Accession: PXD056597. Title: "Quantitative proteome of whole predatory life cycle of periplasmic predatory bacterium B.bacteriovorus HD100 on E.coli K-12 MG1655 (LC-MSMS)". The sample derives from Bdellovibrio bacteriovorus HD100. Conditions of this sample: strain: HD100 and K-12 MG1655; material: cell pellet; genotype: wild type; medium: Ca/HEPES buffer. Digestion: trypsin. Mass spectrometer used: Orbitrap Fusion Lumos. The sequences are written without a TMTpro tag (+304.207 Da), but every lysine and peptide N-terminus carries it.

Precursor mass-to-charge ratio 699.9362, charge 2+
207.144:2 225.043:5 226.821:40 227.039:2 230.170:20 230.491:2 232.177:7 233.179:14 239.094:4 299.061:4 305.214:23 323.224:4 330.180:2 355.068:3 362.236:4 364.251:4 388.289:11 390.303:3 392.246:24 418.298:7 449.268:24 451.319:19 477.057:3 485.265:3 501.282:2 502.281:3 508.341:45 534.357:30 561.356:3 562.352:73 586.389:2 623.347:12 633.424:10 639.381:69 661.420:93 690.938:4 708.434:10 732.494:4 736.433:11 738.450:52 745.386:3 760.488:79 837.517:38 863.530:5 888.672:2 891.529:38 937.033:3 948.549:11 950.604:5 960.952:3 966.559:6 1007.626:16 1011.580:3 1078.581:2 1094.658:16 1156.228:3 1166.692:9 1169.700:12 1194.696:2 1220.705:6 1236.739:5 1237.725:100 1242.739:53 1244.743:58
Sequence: SGIVVMGK
Probability correct: 99%
Monoisotopic mass: 1397.8562 Da; Precursor mass error: +1.2 ppm; Matched intensity: 58%; Bond coverage: 7 of 7; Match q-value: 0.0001; From protein: Glutamyl-tRNA(Gln) amidotransferase subunit A (gatA, Q6MRL7); Observed mass: 1397.858 Da; Order not shown by the fragments: none
Annotated peaks: whole tag (305.214); a1 (364.251); b1 (392.246); b2 (449.268); y1 (451.319); y2 (508.341); a3 (534.357); b3 (562.352); a4 (633.424); y3 (639.381); b4 (661.420); a5 (732.494); y4 (738.450); b5 (760.488); y5 (837.517); a6 (863.530); b6 (891.529); b7 (948.549); y6 (950.604); y7 (1007.626)